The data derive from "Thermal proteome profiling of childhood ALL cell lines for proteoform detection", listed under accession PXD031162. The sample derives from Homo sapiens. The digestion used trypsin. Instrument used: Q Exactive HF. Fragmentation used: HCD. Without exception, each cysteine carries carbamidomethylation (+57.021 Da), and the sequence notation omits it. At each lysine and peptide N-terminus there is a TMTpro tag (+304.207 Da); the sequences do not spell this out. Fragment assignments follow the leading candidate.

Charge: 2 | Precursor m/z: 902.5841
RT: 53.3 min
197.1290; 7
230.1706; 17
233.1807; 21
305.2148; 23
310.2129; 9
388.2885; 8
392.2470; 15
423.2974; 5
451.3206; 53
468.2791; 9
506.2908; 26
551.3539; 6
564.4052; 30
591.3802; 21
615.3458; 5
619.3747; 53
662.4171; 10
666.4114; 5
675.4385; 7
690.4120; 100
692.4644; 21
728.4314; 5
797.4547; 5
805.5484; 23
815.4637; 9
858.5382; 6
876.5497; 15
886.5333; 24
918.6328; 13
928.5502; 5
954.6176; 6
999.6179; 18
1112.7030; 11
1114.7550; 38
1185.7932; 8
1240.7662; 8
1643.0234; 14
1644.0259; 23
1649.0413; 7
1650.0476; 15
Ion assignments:
  451.3206 y1 +K
  564.4052 y2 +L
  692.4644 y3 +Q
  805.5484 y4 +L
  918.6328 y5 +I
  1114.7550 y7 +PV
  1185.7932 y8 +A
  392.2470 b1 +S
  506.2908 b2 +N
  619.3747 b3 +L
  690.4120 b4 +A
  886.5333 b6 +PV
  999.6179 b7 +I
  1112.7030 b8 +L
  1240.7662 b9 +Q
  675.4385 y3-17
  591.3802 a3
  662.4171 a4
  858.5382 a6
  197.1290 PV internal
  310.2129 PVI internal
  423.2974 PVIL internal
  551.3539 PVILQ internal
  305.2148 whole tag
ID: SNLAPVILQLK, secure
Modified residues: only the fixed ones; Chemical formula: C71[13C]14H148N16[15N]4O21; Calculated monoisotopic mass: 1803.1479 Da; Mass error: +3.2 ppm; Share of listed intensity explained: 76%; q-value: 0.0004; Observed mass: 1803.154 Da; Order not fixed by the main ion series: P5-V6